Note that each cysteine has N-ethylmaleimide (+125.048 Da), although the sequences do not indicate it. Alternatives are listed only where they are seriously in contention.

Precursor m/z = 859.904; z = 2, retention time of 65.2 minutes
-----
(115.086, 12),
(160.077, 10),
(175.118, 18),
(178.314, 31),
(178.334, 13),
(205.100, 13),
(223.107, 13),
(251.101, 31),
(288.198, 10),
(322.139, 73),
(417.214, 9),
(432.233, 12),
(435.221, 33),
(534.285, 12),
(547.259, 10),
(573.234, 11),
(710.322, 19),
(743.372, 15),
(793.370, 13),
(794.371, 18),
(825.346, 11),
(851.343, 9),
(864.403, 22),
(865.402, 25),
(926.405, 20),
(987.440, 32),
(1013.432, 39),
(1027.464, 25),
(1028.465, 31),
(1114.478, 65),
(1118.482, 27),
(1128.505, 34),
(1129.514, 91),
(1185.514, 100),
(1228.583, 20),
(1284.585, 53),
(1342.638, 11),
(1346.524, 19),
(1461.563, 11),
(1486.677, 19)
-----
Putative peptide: SYALVATSTDYDAWR
Confidence: high
Chemical formula: C77H111N19O26 | Theoretical neutral mass: 1717.7948 Da | Bonds covered: 12 of 14 | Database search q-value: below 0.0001 | Measured neutral mass: 1717.793 Da | Specificity: one end was not made by the enzyme | Order not fixed by the main ion series: S1-Y2, A13-W14
Interpreted peaks: {"y1": 175.118, "a2": 223.107, "b2": 251.101, "b3": 322.139, "b4-H2O": 417.214, "y3": 432.233, "b4": 435.221, "b5": 534.285, "y4": 547.259, "y5": 710.322, "y6": 825.346, "y7": 926.405, "y8": 1013.432, "y9": 1114.478, "y10": 1185.514, "y11": 1284.585}

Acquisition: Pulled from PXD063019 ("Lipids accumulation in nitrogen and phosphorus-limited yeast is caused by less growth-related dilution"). Species in the dataset: Yarrowia lipolytica and Rhodotorula toruloides. Experimental condition: strain: IFO0880; material: cells; method: label-free data-dependent acquisition, Orbitrap Fusion Lumos. Peptides were generated by digestion with trypsin. Fragmented by HCD.